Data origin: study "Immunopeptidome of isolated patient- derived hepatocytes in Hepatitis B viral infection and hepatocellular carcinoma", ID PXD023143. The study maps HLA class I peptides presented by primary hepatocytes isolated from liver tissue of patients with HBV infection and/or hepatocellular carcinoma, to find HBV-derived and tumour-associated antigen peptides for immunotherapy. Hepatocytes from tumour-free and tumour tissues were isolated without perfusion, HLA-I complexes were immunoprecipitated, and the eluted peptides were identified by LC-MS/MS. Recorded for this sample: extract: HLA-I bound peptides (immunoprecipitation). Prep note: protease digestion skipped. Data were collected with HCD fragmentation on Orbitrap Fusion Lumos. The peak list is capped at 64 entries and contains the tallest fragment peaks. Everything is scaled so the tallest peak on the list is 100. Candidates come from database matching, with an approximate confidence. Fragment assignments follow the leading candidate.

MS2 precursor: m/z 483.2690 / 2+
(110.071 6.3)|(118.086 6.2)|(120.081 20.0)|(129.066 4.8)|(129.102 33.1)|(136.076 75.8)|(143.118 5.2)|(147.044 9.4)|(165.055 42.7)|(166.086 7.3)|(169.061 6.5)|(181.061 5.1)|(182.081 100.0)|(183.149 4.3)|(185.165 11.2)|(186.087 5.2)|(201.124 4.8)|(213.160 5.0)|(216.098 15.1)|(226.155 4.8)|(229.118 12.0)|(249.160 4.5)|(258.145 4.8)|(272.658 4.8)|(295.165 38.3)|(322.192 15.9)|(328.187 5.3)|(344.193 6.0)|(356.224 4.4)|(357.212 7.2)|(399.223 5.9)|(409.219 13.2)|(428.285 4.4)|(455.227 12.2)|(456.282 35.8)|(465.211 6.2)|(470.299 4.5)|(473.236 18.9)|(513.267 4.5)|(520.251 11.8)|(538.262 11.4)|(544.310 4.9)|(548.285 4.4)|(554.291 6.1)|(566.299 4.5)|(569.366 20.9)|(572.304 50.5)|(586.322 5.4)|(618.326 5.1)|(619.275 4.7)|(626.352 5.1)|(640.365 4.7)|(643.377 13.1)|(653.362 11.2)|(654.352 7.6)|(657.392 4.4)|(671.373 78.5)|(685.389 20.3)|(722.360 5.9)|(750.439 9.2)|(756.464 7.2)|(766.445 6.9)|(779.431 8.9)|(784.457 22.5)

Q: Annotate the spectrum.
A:
182.081,y(1) +Y
295.165,y(2) +L
750.439,y(6)
216.098,b(2) +SQ
344.193,b(3) +K
473.236,b(4) +E
572.304,b(5) +V
671.373,b(6) +V
784.457,b(7) +L
455.227,b(4)-H2O
554.291,b(5)-H2O
653.362,b(6)-H2O
654.352,b(6)-NH3
766.445,b(7)-H2O
544.310,a(5)
643.377,a(6)
756.464,a(7)
185.165,internal-VL-CO
201.124,internal-EV-CO
213.160,internal-VL
229.118,internal-EV
258.145,internal-KE
328.187,internal-EVV
357.212,internal-KEV
456.282,internal-KEVV
136.076,immonium Y

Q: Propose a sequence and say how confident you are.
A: SQKEVVLY
Probability correct: 99%

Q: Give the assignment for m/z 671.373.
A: It is b(6) at m/z 671.373: the first 6 residues (SQKEVV), charge 1+.